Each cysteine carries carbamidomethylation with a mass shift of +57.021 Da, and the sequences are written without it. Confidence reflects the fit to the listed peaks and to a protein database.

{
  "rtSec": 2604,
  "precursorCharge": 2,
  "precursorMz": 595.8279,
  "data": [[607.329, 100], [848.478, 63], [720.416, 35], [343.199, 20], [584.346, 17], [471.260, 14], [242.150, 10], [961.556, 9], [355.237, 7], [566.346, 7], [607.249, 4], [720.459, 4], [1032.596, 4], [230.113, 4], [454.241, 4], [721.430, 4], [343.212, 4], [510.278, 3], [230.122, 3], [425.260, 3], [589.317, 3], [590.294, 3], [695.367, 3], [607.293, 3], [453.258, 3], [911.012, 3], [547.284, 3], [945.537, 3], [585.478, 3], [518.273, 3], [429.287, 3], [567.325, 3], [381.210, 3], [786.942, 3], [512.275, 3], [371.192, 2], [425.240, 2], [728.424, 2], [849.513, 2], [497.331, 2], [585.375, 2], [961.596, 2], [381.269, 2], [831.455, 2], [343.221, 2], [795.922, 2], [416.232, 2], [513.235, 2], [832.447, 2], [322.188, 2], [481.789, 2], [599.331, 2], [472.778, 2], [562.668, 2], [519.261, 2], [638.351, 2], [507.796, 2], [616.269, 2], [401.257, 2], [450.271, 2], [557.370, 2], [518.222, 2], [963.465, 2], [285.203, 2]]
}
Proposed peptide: SAALQIPTSFR - 99%
Modified residues: none | Molecular formula: C53H87N15O16 | Share of listed intensity explained: 75% | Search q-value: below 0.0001 | Observed mass: 1189.641 Da | Stretches of unproven order: S1-A2, T8-S9, F10-R11
Ions assigned: y5 = 607.329; y7 = 848.478; y6 = 720.416; b4 = 343.199; b6 = 584.346; b5 = 471.260; internal-LQ = 242.150; y8 = 961.556; internal-LQI = 355.237; b6-H2O = 566.346; y9 = 1032.596; b3 = 230.113; b5-NH3 = 454.241; y4 = 510.278; y5-H2O = 589.317; y5-NH3 = 590.294; b5-H2O = 453.258; b6-NH3 = 567.325; y7-NH3 = 831.455; y7-NH3++ = 416.232; y2 = 322.188; y8-NH3++ = 472.778; y9-H2O++ = 507.796

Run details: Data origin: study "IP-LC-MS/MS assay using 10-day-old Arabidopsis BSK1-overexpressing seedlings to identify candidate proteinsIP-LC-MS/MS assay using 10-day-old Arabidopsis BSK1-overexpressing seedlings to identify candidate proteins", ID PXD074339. Taxonomy: Arabidopsis thaliana. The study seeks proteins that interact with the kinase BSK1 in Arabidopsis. Sample details: material: seedlings; time: 10 days; extract: anti-GFP immunoprecipitation. Protease: trypsin. The measurements used timsTOF Pro as the mass spectrometer and CID for fragmentation.